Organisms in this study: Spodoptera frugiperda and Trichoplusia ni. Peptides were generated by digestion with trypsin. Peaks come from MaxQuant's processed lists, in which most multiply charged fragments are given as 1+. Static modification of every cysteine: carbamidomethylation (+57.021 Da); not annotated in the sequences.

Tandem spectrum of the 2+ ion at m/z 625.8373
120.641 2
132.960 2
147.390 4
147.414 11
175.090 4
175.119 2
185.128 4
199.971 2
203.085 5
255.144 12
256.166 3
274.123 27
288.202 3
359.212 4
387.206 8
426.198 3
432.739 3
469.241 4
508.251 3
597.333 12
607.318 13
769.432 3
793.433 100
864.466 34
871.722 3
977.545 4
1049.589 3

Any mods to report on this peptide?
No modification to report.

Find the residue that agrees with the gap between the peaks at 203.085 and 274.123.
The peaks are 71.038 apart, matching alanine (A) with residue mass 71.037.

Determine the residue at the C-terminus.
Arginine, symbol R.

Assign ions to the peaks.
- 793.433: y7
- 864.466: y8
- 274.123: b3
- 387.206: b4
- 203.085: b2
- 359.212: a4
- 977.545: y9
- 175.090: a2
- 185.128: int AL
- 256.166: int AAL
- 288.202: y2
- 432.739: y8²⁺
- 175.119: y1

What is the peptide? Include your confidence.
1. MAALAPAHAELR (0.99)

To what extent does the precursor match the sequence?
m/z calculated: 625.8373. Resulting error: -0.1 ppm.